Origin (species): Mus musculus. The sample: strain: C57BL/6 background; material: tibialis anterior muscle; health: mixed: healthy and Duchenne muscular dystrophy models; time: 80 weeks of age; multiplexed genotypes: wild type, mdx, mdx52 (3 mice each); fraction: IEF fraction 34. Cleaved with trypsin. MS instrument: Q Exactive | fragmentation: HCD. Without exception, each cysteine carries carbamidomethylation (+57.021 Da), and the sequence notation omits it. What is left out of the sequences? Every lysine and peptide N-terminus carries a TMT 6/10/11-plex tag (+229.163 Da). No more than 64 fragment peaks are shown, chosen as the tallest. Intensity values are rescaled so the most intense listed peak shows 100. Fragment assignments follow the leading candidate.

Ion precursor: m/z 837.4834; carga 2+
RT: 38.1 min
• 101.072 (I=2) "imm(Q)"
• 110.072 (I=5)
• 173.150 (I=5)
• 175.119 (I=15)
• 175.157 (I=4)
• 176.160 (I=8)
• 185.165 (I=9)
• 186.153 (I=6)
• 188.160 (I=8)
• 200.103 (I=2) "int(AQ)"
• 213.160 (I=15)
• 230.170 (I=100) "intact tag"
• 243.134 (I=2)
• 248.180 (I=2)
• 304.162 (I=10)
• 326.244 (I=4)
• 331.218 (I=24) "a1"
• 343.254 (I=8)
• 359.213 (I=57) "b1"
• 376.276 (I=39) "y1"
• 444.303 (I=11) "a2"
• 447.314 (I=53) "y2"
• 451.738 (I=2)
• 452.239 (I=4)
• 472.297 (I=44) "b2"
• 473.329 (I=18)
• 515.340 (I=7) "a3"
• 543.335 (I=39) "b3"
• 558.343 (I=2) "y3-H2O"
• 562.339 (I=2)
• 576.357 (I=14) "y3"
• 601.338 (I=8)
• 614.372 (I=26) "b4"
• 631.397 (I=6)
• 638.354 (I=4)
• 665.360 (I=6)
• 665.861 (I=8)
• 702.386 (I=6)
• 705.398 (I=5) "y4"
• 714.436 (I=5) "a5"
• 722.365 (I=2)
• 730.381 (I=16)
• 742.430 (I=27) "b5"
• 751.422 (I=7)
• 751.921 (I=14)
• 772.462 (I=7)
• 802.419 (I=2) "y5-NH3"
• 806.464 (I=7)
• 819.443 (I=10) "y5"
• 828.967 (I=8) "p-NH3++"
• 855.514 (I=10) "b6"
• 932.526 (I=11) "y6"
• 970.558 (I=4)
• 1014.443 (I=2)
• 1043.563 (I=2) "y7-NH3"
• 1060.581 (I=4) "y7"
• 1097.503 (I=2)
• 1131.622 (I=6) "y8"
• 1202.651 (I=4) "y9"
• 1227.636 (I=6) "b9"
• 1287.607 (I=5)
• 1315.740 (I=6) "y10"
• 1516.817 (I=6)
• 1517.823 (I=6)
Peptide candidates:
  ELAAQLNEEAK (prob. 0.90)
Chemical formula: C67[13C]8H126N16[15N]2O24
Intensity explained: 68%
Bond coverage: 10 of 10
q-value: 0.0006
Observed mass: 1672.952 Da